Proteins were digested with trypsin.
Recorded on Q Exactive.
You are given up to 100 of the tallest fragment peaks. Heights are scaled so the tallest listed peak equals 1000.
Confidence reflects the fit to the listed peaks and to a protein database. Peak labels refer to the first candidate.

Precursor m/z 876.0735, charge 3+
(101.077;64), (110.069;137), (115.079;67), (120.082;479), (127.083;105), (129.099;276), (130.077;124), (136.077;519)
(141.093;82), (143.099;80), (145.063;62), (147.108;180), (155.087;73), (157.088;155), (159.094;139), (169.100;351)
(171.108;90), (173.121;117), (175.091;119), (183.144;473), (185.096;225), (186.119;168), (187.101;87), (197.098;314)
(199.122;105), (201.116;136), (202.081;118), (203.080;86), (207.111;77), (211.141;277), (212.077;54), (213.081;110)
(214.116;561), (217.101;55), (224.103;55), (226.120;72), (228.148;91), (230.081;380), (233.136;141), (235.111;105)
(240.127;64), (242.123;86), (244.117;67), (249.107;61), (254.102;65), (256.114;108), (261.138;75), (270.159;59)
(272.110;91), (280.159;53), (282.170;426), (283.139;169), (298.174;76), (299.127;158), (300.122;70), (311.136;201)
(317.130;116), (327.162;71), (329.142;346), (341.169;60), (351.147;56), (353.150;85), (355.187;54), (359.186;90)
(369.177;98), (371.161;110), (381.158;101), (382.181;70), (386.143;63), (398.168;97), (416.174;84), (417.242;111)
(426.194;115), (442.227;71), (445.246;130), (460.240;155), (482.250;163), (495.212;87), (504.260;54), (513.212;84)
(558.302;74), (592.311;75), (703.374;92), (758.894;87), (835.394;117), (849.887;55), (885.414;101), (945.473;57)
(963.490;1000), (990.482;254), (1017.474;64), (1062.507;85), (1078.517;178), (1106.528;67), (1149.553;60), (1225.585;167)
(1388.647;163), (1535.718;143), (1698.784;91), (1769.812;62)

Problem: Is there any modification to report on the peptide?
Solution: No modifications to list.

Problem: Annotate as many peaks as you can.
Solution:
460.240 y4
703.374 y6 +SR
963.490 y8 +PY
482.250 y8²⁺
1078.517 y9 +D
1225.585 y10 +F
1388.647 y11 +Y
1535.718 y12 +F
1698.784 y13 +Y
849.887 y13²⁺
1769.812 y14 +A
885.414 y14²⁺
990.482 y16²⁺ +PI
1062.507 y18²⁺ +GS
214.116 b2 +VN
329.142 b3 +D
416.174 b4 +S
442.227 y4-H2O
945.473 y8-H2O
311.136 b3-H2O
398.168 b4-H2O
298.174 internal SPI
445.246 internal PIAY
504.260 internal PYSR
592.311 internal PIAYF
120.082 immonium F
136.077 immonium Y

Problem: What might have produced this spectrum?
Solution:
  VNDSSGSPIAYFYFDPYSRPSEK: 0.99